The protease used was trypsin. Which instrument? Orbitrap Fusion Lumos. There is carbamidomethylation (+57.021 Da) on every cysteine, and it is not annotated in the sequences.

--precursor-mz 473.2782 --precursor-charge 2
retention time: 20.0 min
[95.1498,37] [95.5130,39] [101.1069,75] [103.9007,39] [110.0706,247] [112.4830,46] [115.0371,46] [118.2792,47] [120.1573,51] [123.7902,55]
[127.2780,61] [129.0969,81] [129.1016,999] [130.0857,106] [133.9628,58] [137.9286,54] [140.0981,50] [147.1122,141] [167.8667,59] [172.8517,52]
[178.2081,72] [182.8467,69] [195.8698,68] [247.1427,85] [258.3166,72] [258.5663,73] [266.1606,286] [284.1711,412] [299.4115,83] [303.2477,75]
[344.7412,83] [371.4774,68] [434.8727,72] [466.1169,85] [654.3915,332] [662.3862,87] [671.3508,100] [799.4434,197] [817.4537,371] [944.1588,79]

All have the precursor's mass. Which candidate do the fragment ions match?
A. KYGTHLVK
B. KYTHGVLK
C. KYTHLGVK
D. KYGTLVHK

D
Matching the b and y ions to the spectrum gives 4 for A, 4 for B, 4 for C and 6 for D.

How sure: firm
Annotation: y1 at 147.1122 | y2 at 284.1711 | y6 at 654.3915 | y7 at 817.4537 | b6 at 662.3862 | b7 at 799.4434 | y1-H2O at 129.1016 | y1-NH3 at 130.0857 | y2-H2O at 266.1606 | a1 at 101.1069 | imm H at 110.0706